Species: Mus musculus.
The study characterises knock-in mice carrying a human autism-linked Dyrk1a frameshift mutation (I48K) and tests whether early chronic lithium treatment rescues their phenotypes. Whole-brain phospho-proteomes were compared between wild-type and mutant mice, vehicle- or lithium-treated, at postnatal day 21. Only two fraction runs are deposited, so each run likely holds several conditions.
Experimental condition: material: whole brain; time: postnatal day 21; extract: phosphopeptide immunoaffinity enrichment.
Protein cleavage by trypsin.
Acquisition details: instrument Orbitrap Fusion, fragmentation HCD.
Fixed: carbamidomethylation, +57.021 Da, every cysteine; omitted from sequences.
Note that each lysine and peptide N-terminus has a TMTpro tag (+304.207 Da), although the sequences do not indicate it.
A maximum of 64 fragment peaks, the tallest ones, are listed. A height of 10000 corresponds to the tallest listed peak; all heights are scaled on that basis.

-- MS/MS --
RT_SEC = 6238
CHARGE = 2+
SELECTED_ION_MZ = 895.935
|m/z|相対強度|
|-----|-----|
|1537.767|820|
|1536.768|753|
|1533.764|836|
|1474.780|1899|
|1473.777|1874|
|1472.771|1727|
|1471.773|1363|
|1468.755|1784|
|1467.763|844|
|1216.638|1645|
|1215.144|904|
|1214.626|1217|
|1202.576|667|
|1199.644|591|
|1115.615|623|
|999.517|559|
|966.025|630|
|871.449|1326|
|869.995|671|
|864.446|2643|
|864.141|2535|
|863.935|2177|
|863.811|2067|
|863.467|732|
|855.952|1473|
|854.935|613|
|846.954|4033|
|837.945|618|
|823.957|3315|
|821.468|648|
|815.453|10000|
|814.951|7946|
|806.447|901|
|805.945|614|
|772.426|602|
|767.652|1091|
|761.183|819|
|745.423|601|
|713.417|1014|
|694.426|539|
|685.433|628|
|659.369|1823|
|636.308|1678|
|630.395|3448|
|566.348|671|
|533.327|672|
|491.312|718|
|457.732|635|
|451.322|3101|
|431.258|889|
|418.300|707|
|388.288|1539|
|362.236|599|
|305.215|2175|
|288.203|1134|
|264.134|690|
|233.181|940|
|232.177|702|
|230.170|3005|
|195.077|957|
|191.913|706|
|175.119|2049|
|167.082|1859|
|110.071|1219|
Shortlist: {"GS(+79.97)M(+15.99)QELDTLAGLR": 0.90}
PTMs: phosphorylation on S2 and oxidation on M3
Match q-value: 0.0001
Protein match: A-type voltage-gated potassium channel KCND1 (Kcnd1, Q03719)
Location: 554-566
Labelled peaks: {"175.119": "y1", "288.203": "y2", "630.395": "y6", "745.423": "y7", "1115.615": "y10", "362.236": "b1", "431.258": "b2-H3PO4", "846.954": "precursor-H3PO4++", "863.935": "precursor-CH4SO++", "305.215": "intact tag"}